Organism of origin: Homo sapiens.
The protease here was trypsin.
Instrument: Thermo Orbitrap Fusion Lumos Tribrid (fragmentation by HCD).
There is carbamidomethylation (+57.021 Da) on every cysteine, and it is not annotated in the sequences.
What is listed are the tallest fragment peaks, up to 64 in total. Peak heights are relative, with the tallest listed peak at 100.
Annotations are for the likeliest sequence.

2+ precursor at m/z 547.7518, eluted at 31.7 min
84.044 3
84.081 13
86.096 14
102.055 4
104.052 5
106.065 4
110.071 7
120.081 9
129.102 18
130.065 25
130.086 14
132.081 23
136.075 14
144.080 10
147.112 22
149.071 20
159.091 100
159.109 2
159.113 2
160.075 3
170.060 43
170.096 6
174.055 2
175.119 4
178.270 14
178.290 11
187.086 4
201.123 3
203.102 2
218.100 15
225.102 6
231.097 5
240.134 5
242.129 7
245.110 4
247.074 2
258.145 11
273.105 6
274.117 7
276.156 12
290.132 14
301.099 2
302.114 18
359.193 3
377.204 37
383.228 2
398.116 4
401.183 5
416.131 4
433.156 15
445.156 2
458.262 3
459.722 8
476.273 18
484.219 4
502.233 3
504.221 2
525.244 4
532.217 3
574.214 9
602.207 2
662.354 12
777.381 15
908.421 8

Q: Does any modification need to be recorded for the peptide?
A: No reportable modification.

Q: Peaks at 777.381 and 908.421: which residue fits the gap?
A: Between the peaks lies a gap of 131.040, matching methionine (M), for which the residue mass is 131.040.

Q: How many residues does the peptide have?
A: 8 amino acid residues.

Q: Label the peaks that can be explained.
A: 84.04 = Imm-E-H2O, 84.08 = Imm-K-NH3, 102.06 = Imm-E, 104.05 = Imm-M, 129.10 = y1-H2O, 130.09 = y1-NH3, 147.11 = y1, 159.09 = Imm-W, 201.12 = internal VT, 203.10 = internal TE-CO, 231.10 = internal TE, 247.07 = internal MD, 258.15 = y2-H2O, 274.12 = internal DW-CO, 276.16 = y2, 290.13 = a2, 302.11 = internal DW, 359.19 = y3-H2O, 377.20 = y3, 401.18 = internal DWV, 433.16 = b3, 458.26 = y4-H2O, 476.27 = y4, 502.23 = internal DWVT, 662.35 = y5, 777.38 = y6, 908.42 = y7

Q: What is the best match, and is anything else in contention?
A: WMDWVTEK
Confidence in the match: near certain, 99%

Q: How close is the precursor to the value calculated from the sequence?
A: The deviation from the calculated m/z of 547.7524 is -1.1 ppm.

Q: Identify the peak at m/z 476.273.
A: Ion y4 is the peak at m/z 476.273: the last 4 residues (VTEK), charge 1+.